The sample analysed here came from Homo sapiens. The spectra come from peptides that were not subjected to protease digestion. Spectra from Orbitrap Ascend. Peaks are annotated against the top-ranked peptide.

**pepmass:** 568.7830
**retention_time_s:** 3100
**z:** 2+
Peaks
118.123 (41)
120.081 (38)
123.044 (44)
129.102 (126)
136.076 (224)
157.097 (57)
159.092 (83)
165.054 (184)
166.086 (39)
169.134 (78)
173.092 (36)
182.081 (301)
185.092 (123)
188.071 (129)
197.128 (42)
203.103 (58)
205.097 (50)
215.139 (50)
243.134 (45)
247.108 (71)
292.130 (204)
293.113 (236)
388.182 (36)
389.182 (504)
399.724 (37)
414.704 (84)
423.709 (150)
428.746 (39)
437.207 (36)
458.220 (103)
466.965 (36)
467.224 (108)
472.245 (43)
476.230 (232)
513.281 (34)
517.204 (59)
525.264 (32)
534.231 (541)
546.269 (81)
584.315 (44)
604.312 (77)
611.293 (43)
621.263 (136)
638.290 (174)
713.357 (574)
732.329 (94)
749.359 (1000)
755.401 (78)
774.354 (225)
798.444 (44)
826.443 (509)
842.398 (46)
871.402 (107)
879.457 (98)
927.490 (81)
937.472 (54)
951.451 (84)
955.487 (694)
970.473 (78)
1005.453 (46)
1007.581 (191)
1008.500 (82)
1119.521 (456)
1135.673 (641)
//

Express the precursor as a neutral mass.
First m/z − 1.00728, then × 2: 1135.551 Da.

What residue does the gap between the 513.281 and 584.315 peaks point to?
That is a gap of 71.034, so it matches alanine (A) (residue mass 71.037).

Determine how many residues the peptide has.
It has 10 residues.

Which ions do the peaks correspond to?
182.081 y1 +Y | 513.281 b5 | 584.315 b6 +A | 713.357 b7 +E | 826.443 b8 +I | 955.487 b9 +E | 293.113 y2-H2O | 937.472 b9-H2O | 173.092 a2 | 798.444 a8 | 927.490 a9 | 136.076 imm. Y

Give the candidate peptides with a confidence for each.
AEVRGAEIEY [99%]

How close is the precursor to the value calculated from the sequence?
Expected m/z 568.7828; deviation +0.4 ppm.

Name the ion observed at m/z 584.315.
Identity of m/z 584.315: b6 - the first 6 residues (AEVRGA), charge 1+.